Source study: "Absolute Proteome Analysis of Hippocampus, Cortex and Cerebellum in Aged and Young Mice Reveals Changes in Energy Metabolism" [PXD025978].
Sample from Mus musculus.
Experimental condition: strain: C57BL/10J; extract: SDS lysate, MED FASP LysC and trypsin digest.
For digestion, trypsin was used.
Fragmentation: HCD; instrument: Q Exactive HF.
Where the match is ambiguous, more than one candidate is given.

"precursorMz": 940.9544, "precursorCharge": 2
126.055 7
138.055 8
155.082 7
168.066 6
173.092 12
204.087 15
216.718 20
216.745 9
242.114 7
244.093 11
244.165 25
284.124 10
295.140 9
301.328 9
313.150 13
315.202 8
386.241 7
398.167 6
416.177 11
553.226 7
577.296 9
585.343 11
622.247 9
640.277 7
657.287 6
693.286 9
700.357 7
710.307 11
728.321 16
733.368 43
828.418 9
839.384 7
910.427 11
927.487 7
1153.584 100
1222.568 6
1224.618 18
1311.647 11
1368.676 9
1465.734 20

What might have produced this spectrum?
{"ATENPGSAPEVQDAQAAPK": 0.99}

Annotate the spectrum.
y(11) = 1153.584; y(15)++ = 733.368; y(2) = 244.165; y(15) = 1465.734; y(12) = 1224.618; b(8) = 728.321; int(PGSA) = 313.150; b(2) = 173.092; int(EN) = 244.093; b(8)-H2O = 710.307; b(4) = 416.177; y(13) = 1311.647; b(3)-H2O = 284.124; y(14) = 1368.676; y(11)++ = 577.296; y(8) = 828.418; y(3) = 315.202; y(4) = 386.241; b(2)-H2O = 155.082; y(7) = 700.357; int(PGS) = 242.114; y(9) = 927.487; b(6)-NH3 = 553.226; b(4)-H2O = 398.167; b(7) = 657.287

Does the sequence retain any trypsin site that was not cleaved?
It has none.

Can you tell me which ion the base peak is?
That's y(11) at m/z 1153.584, in other words the last 11 residues (PEVQDAQAAPK), charge 1+.

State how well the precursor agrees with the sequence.
The calculated m/z comes out at 940.9529, for an error of +1.6 ppm.

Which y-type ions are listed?
y2, y3, y4, y7, y8, y9, y11, y12, y13, y14 and y15.